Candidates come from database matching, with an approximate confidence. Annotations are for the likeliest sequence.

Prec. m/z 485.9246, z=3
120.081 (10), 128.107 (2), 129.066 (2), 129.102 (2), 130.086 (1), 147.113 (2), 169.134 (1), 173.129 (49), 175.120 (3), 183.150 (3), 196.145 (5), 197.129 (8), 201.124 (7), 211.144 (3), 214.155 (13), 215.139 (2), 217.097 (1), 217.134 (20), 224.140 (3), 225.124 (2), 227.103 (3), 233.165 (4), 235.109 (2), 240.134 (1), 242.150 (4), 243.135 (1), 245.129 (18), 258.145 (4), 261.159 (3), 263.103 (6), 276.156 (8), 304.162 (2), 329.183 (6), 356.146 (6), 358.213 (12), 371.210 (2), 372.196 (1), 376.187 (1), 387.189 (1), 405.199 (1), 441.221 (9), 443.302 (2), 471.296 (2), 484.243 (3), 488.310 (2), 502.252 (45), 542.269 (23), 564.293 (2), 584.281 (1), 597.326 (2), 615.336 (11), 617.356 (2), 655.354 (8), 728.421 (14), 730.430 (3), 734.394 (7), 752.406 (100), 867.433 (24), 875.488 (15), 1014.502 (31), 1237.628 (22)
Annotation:
imm F	120.081
a2	173.129
y1	175.120
int(PL-CO)	183.150
int(LT-H2O)	197.129
b2	201.124
int(PL)	211.144
int(IQ-CO)	214.155
int(LT)	215.139
int(IF-CO)	233.165
int(FD-CO)	235.109
int(IQ)	242.150
int(IF)	261.159
int(FD)	263.103
y2	304.162
b3	329.183
int(IFD)	376.187
y3	441.221
y4	542.269
y9++	564.293
y5	655.354
y6-H2O	734.394
y6	752.406
y7	867.433
y8	1014.502
y10-H2O	1237.628
Peptide: SIQIFDPLTHER
Conf.: almost certain, 99%
Mods: none
Molecular formula: C65H102N18O20
Precursor error: +0.1 ppm
Matched intensity: 64%
Cleavages seen: 10 of 11
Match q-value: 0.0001
Species: Trichoplusia ni
Order not shown by the fragments: S1-I2

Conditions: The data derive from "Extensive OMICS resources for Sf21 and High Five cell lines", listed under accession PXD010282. Organisms in this study: Spodoptera frugiperda and Trichoplusia ni. Recorded for this sample: strain: High Five; material: cells; extract: tryptic peptides, high pH reversed-phase prefractionated; method: MaxQuant Andromeda peak list, HCD FTMS. Proteins were proteolysed with trypsin. The peak lists were processed by MaxQuant, which moves fragments of known charge to their 1+ m/z.